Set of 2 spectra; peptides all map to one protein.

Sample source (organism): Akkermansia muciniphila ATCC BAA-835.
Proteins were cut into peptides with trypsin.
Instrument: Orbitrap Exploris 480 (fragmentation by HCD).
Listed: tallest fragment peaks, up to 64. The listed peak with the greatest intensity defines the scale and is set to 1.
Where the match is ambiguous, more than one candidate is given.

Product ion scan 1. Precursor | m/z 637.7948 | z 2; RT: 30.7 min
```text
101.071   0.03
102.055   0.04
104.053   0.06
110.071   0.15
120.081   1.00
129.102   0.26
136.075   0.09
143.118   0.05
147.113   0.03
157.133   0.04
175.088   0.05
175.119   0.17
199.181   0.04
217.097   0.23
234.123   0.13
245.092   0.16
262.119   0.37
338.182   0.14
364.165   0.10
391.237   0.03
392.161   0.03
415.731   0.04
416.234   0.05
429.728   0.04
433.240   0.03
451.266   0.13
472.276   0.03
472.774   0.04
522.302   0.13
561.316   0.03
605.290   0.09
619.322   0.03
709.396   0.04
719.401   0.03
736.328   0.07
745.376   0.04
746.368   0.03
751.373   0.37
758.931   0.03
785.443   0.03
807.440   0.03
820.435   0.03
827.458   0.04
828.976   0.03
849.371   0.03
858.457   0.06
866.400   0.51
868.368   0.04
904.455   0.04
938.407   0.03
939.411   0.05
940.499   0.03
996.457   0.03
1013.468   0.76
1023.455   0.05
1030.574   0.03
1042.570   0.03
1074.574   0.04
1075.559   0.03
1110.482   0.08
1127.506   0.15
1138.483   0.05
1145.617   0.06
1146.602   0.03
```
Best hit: FNFDDNALYR
Match probability: 0.99
Other contenders: none
Fragment annotation: 120.081 -> imm F; 1013.468 -> y8; 866.400 -> y7; 751.373 -> y6; 262.119 -> b2; 175.119 -> y1; 245.092 -> b2-NH3; 1127.506 -> y9; 338.182 -> y2; 234.123 -> a2; 522.302 -> y4; 451.266 -> y3; 136.075 -> imm Y; 1110.482 -> y9-NH3; 849.371 -> y7-NH3; 619.322 -> y5-NH3; 392.161 -> b3-NH3
Looks chimeric with: KARMEELLAMMGDGTQK, charge 3, m/z 636.98; its peaks: 147.113 -> y1; 433.240 -> y4; 605.290 -> y6; 736.328 -> y7; 938.407 -> y9; 1042.570 -> b9

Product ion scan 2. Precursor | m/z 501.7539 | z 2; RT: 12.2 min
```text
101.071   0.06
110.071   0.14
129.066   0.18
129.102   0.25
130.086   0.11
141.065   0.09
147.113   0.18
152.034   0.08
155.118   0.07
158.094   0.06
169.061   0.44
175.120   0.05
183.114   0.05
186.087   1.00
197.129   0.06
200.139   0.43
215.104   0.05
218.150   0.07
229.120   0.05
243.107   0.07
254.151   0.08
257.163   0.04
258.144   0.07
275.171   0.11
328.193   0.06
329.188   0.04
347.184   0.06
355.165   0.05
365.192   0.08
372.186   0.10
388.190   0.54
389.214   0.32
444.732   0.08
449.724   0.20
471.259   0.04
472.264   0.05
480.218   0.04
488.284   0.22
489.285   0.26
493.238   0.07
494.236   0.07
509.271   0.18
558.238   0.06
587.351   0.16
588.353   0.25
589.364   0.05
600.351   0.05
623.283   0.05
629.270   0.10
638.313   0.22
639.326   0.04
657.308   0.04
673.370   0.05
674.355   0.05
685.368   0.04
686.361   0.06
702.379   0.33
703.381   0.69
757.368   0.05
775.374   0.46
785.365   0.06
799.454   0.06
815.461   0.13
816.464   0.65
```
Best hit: NIHEYQAK
Match probability: 0.99
Other contenders: none
Fragment annotation: 388.190 -> y6++; 775.374 -> y6; 200.139 -> a2; 129.102 -> y1-H2O; 638.313 -> y5; 147.113 -> y1; 509.271 -> y4; 110.071 -> imm H; 130.086 -> y1-NH3; 365.192 -> b3; 444.732 -> y7++; 494.236 -> b4; 218.150 -> y2; 493.238 -> parent-NH3++; 347.184 -> b3-H2O; 101.071 -> imm Q; 757.368 -> y6-H2O

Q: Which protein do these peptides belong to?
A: Succinate--CoA ligase [ADP-forming] subunit beta (sucC, B2UMH5).

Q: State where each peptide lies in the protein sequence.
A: NIHEYQAK (2-9), FNFDDNALYR (223-232).

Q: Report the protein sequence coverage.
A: 18/393 residues (5%).